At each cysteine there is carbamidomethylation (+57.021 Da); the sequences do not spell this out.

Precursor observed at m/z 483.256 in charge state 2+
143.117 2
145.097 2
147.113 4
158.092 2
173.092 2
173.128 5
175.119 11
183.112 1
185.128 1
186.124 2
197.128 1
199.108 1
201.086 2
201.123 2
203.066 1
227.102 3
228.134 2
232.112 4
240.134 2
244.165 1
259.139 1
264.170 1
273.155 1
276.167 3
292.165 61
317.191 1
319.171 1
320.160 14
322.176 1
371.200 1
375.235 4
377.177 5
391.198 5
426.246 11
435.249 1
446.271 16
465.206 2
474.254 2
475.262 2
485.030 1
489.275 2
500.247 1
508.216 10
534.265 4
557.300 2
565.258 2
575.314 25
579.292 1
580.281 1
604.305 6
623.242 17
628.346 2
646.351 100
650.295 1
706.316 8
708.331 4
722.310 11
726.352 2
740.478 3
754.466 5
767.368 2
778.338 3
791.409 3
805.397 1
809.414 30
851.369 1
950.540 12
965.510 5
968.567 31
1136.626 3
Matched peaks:
ion	m/z
y1+ +R	175.119
y2+ +T	276.167
y3+ +V	375.235
y4+ +A	446.271
y5+ +E	575.314
y6+ +A	646.351
y7+ +Y	809.414
b2+ +K[Formyl]Y	320.160
b3+ +A	391.198
y1-NH3+	158.092
y2-NH3+	259.139
y5-H2O+	557.300
y6-H2O+	628.346
a2+	292.165
p-H2O++	474.254
p+	965.510
int(AE-CO)	173.092
int(VT-CO)	173.128
int(VT-H2O)	183.112
int(AE)	201.086
int(VT)	201.123
First choice: K[Formyl]YAEAVTR
Estimated probability: 0.90
Chemical formula: C42H68N12O14
Calculated mass: 964.4978 Da
Intensity explained: 60%
Species: Homo sapiens
Precursor neutral mass: 964.497 Da
Order taken from the database: none

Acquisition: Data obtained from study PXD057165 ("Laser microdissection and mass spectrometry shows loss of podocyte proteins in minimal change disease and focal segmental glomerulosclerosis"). Species of origin: Homo sapiens. Sample conditions: material: kidney glomeruli (laser-microdissected, FFPE biopsy); clinical group: membranous nephropathy. enzyme=trypsin. Data acquired on Q Exactive.